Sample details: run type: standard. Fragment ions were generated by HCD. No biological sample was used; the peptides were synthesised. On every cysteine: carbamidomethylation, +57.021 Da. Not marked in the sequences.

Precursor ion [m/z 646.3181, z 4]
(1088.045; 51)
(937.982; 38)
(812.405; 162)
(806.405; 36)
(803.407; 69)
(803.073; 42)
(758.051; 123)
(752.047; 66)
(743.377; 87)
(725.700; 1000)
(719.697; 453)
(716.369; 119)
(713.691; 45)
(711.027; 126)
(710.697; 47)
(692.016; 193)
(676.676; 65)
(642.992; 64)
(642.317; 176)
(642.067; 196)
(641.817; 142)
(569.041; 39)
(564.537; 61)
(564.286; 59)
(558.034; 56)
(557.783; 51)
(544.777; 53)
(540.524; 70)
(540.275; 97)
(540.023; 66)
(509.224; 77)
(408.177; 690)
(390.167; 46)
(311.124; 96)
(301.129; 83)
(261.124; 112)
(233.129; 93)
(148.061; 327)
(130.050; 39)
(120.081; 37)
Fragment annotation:
y1 +E	148.061
y2 +Y	311.124
y3 +P	408.177
y4 +T	509.224
b2 +YH	301.129
b17+++	642.992
b18+++ +F	692.016
b19++ +T	1088.045
b19+++	725.700
b20+++ +P	758.051
b21+++ +Y	812.405
y1-H2O	130.050
y3-H2O	390.167
precursor-H2O++++	641.817
precursor-NH3++++	642.067
int. PY-CO	233.129
int. PY	261.124
imm(F)	120.081
precursor-NH3++++ 13C	642.317
Proposed peptides:
1) YHTVGPHSCHIPKDLALFTPYE [probable, 90%]
Modified residues: only the fixed ones
Molecular formula: C119H172N30O33S
Precursor mass error: +0.4 ppm
Backbone bonds with an ion: 6 of 21
Observed mass: 2581.243 Da